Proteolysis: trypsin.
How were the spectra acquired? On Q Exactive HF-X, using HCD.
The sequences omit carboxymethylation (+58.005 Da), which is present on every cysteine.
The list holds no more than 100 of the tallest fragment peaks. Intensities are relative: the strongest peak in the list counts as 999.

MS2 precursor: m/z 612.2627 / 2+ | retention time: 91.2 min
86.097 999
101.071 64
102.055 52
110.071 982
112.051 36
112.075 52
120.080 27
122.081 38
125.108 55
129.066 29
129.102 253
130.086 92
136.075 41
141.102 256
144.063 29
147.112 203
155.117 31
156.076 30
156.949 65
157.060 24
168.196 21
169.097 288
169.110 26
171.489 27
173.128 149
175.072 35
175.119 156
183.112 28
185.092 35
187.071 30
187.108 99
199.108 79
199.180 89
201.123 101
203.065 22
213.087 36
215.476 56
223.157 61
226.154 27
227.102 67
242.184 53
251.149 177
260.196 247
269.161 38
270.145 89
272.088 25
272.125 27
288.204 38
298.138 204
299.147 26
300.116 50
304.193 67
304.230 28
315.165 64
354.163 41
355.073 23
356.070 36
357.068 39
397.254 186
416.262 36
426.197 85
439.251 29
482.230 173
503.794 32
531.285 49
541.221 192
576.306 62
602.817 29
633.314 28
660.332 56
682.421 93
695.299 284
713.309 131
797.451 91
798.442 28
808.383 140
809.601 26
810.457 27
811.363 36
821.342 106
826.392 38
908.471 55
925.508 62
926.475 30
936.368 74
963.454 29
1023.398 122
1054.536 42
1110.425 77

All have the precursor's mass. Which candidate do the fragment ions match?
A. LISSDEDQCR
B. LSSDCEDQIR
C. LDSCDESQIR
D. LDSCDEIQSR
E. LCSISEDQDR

B

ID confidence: 99%
Ions assigned: 86.097 (L/I immonium); 101.071 (Q immonium); 102.055 (E immonium); 173.128 (a(2)); 175.119 (y(1)); 183.112 (b(2)-H2O); 201.123 (b(2)); 270.145 (b(3)-H2O); 288.204 (y(2)); 416.262 (y(3)); 531.285 (y(4)); 660.332 (y(5)); 821.342 (y(6)); 936.368 (y(7)); 1023.398 (y(8)); 1110.425 (y(9))